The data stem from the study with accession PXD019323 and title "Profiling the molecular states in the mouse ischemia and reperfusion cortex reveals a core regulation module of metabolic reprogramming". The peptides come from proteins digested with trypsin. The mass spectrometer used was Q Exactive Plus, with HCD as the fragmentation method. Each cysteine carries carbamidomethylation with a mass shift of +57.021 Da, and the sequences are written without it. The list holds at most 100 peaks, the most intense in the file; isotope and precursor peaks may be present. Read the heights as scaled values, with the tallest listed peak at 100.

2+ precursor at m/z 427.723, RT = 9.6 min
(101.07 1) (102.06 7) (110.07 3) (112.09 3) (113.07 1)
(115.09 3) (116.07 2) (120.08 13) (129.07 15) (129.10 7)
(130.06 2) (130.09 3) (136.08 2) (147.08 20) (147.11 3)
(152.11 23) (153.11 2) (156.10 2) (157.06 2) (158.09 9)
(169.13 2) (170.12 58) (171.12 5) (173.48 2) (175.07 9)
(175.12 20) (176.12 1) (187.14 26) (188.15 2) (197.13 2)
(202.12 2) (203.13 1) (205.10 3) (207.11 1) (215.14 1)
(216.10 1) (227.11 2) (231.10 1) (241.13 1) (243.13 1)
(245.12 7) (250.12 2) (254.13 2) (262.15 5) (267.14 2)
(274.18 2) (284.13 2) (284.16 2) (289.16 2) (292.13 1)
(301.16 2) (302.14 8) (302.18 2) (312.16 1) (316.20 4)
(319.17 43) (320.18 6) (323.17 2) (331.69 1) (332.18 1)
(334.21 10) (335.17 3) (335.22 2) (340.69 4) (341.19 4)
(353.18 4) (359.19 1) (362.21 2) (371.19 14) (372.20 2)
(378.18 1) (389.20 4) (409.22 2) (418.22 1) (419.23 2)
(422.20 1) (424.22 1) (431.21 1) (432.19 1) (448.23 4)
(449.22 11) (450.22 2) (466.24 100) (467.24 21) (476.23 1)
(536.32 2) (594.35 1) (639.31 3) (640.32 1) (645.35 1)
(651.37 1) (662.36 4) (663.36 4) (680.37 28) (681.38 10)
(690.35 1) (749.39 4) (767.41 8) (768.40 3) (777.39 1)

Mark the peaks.
y1 +R = 175.12 | y2 +S = 262.15 | y3 +G = 319.17 | y4 +F = 466.24 | y5 +K[hydroxyisobutyryl] = 680.37 | y5++ = 340.69 | y6 +S = 767.41 | b2 +SS = 175.07 | b3 +K[hydroxyisobutyryl] = 389.20 | y1-NH3 = 158.09 | y2-NH3 = 245.12 | y3-H2O = 301.16 | y4-H2O = 448.23 | y4-NH3 = 449.22 | y5-H2O = 662.36 | y5-H2O++ = 331.69 | y6-H2O = 749.39 | b2-H2O = 157.06 | b3-H2O = 371.19 | a2 = 147.08 | FG internal = 205.10 | FGS internal = 292.13 | K[hydroxyisobutyryl]F-CO internal = 334.21 | K[hydroxyisobutyryl]F internal = 362.21 | K[hydroxyisobutyryl]FG internal = 419.23 | immonium R-NH3 = 112.09 | immonium F = 120.08 | y1 isotope = 176.12 | y3 isotope = 320.18 | K[hydroxyisobutyryl]F-CO internal isotope = 335.22 | b3-H2O isotope = 372.20 | y4-NH3 isotope = 450.22 | y4 isotope = 467.24 | y5 isotope = 681.38

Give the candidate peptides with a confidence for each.
SSK[hydroxyisobutyryl]FGSR
Probability: 90%

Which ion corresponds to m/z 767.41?
For m/z 767.41, the assignment is y6: the last 6 residues (SKFGSR), charge 1+.

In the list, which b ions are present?
b2 and b3.